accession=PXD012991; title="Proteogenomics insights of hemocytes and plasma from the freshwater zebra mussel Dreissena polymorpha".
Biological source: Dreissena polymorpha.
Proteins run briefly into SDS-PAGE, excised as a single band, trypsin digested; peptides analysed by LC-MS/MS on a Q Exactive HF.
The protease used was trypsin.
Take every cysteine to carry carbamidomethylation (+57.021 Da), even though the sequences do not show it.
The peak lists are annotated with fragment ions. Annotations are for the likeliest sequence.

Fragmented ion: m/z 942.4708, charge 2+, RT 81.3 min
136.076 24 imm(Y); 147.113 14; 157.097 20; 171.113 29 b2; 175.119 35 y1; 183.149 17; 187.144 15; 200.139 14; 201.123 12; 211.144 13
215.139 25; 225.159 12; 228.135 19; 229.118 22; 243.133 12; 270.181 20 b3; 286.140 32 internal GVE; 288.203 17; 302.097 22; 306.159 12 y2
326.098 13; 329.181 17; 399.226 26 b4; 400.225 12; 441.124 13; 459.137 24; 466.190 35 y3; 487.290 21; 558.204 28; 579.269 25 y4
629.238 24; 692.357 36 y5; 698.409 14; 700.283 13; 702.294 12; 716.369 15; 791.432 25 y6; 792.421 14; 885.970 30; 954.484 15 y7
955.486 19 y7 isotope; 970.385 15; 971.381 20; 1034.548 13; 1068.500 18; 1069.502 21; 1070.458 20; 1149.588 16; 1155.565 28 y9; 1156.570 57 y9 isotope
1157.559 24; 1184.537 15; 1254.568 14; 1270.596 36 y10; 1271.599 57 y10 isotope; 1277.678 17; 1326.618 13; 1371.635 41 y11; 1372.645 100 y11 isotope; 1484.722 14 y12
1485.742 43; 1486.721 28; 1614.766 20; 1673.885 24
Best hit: IGVELTDSNYVLLCMR with an M+1 precursor [90%]
Source protein: phosphoenolpyruvate carboxykinase (GTP) (DPMN_174514, A0A9D4E6I1); Location: 174-189; Species: Dreissena polymorpha; Stretches of unproven order: I1-G2, S8-N9